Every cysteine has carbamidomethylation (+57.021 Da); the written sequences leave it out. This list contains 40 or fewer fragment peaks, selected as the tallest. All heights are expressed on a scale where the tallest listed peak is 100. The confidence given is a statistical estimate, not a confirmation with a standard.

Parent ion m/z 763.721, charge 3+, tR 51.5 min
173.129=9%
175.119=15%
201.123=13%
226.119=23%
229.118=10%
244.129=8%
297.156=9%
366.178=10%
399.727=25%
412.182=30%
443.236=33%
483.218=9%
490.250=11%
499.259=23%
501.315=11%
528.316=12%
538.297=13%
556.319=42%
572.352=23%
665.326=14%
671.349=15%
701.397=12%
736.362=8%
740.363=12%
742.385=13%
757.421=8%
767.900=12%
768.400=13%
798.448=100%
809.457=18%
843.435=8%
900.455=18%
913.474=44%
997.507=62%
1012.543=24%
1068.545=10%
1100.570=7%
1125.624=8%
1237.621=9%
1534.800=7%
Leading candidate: GSVYTTGPDGTQIVDPEAAAALR (90%)
Modifications: none; Chemical formula: C98H157N27O36; Calculated monoisotopic mass: 2288.1285 Da; Matched intensity: 39%; Bonds covered: 9 of 22; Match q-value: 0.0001; From protein: Fatty acid oxidation complex alpha-subunit (FRAAL2096, Q0RNZ0); Location: 608-630; Measured neutral mass: 2288.141 Da
Fragment matches: 175.119 -> y1+ +R | 501.315 -> y5+ | 572.352 -> y6+ +A | 701.397 -> y7+ +E | 798.448 -> y8+ +P | 399.727 -> y8++ | 913.474 -> y9+ +D | 1012.543 -> y10+ +V | 1125.624 -> y11+ +I | 244.129 -> b3+ +GSV | 226.119 -> b3-H2O+

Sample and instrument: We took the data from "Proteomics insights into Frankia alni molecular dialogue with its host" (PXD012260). This sample is of Frankia alni ACN14a origin. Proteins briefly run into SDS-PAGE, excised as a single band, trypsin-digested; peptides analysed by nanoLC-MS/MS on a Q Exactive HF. Sample conditions: strain: ACN14a. Peptides were generated by digestion with trypsin.